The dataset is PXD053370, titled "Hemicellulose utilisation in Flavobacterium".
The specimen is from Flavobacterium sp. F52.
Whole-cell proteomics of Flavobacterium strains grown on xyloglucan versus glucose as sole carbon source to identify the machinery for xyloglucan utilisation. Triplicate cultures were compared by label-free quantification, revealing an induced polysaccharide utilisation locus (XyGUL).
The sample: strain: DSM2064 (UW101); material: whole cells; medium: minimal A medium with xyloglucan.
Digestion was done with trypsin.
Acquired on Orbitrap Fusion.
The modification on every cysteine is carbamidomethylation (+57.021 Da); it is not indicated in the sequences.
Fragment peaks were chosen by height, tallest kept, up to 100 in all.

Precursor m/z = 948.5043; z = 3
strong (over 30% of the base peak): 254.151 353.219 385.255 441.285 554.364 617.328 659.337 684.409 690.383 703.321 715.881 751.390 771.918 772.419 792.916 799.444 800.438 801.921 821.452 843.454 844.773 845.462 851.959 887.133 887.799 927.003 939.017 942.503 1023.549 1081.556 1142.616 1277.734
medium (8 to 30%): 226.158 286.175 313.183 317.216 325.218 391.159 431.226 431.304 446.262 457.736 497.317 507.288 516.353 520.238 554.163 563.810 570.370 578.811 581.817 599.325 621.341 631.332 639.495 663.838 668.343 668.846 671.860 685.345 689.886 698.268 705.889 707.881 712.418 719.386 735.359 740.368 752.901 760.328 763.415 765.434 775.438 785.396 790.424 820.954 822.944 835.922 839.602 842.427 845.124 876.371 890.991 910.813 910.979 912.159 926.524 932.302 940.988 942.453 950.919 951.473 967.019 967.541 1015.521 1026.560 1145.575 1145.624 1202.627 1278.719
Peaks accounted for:
385.255  y_3
570.370  y_5
684.409  y_6
799.444  y_7
507.288  y_9(2+)
1142.616  y_10
621.341  y_11(2+)
671.860  y_12(2+)
845.462  y_15(2+)
1023.549  y_18(2+)
1145.575  y_20(2+)
887.133  y_23(3+)
910.813  y_24(3+)
313.183  b_3
441.285  b_4
554.364  b_5
659.337  b_11(2+)
715.881  b_12(2+)
751.390  b_13(2+)
801.921  b_14(2+)
792.916  b_14-18(2+)
942.503  parent-18(3+)
286.175  IAT internal
520.238  NLEY internal
Best match: IAQKIEDNLEYIATVETIDNGKPIR - almost certain
Mods: none
Theoretical neutral mass: 2842.5076 Da